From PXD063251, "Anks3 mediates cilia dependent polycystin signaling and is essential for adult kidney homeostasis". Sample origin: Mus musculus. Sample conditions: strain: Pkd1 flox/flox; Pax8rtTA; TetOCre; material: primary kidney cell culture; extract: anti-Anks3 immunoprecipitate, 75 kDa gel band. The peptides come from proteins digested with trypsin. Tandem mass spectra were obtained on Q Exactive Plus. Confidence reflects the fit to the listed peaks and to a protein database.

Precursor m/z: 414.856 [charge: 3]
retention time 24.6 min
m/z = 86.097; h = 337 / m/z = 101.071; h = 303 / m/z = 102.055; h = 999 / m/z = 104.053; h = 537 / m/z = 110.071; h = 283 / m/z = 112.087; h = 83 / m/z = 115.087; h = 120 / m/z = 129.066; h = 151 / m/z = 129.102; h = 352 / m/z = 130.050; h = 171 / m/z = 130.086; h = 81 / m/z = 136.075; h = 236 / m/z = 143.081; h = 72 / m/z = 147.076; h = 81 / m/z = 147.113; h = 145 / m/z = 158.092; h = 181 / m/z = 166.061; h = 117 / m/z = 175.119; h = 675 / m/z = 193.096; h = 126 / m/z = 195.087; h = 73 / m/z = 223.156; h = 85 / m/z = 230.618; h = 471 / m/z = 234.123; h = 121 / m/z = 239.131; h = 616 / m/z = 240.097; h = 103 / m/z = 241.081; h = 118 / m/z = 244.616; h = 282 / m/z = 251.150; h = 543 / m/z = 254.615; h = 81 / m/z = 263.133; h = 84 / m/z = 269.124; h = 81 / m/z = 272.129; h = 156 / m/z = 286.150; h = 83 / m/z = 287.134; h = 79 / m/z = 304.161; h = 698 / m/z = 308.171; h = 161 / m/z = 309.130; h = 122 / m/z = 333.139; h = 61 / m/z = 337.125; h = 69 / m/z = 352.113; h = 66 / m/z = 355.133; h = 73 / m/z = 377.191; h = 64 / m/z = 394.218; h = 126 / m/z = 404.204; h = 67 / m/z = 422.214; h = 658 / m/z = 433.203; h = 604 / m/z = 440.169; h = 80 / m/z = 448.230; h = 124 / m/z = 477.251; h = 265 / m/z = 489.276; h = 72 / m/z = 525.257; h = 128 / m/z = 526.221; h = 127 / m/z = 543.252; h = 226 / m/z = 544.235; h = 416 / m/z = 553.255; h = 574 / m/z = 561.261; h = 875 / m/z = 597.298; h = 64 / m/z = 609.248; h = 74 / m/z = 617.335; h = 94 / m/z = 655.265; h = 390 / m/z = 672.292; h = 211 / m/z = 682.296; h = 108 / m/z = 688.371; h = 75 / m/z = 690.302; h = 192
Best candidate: LHGNMEQEER (99%)
Intensity explained: 65%
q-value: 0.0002
Protein's organism: Mus musculus
Observed mass: 1241.546 Da
Residues the ladder does not order: L1-H2
Fragment assignments: 102.06 -> immonium E, 561.26 -> y4, 304.16 -> y2, 175.12 -> y1, 422.21 -> b4, 433.20 -> y3, 553.26 -> b5, 251.15 -> b2, 104.05 -> immonium M, 544.24 -> y4-NH3, 86.10 -> immonium L/I, 101.07 -> immonium Q, 110.07 -> immonium H, 543.25 -> y4-H2O, 672.29 -> y5-H2O, 690.30 -> y5, 158.09 -> y1-NH3, 308.17 -> b3, 272.13 -> y4-H2O++, 525.26 -> a5, 394.22 -> a4, 309.13 -> internal HGN, 682.30 -> b6, 223.16 -> a2, 286.15 -> y2-H2O, 112.09 -> immonium R-NH3, 440.17 -> internal HGNM, 287.13 -> y2-NH3, 195.09 -> internal HG, 404.20 -> b4-H2O, 333.14 -> b6-NH3++